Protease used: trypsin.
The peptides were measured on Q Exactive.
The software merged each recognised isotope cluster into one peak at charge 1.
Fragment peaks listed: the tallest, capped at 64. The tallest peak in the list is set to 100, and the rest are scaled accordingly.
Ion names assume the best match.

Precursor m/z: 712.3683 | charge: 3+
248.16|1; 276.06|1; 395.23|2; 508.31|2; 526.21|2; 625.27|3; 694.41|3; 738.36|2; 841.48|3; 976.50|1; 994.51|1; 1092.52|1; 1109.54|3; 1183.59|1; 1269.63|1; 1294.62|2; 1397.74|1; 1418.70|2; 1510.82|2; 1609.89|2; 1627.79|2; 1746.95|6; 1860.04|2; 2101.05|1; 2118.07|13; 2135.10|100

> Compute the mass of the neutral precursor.
The calculation (m/z − 1.00728) × 3 returns 2134.083 Da.

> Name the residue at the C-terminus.
That is lysine (K).

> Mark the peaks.
m/z 248.16: y2
m/z 395.23: y3
m/z 508.31: y4
m/z 694.41: y6
m/z 841.48: y7
m/z 1269.63: y11
m/z 1397.74: y12
m/z 1510.82: y13
m/z 1609.89: y14
m/z 1746.95: y15
m/z 1860.04: y16
m/z 276.06: b2
m/z 526.21: b4
m/z 625.27: b5
m/z 738.36: b6
m/z 994.51: b8
m/z 1109.54: b9
m/z 1294.62: b11
m/z 1627.79: b14
m/z 976.50: b8-H2O
m/z 1092.52: b9-NH3
m/z 2135.10: precursor

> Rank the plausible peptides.
C[Carbamidomethyl]DIHVLKQDGQFSVLFTK
Est. probability: 99%

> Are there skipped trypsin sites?
The chain stayed uncut after K7, which makes 1.

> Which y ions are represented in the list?
y2, y3, y4, y6, y7, y11, y12, y13, y14, y15 and y16.

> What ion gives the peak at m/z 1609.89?
m/z 1609.89 is y14: the last 14 residues (VLKQDGQFSVLFTK), charge 1+.

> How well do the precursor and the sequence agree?
The theoretical value, m/z 712.3700, yields a relative error of -2.4 ppm.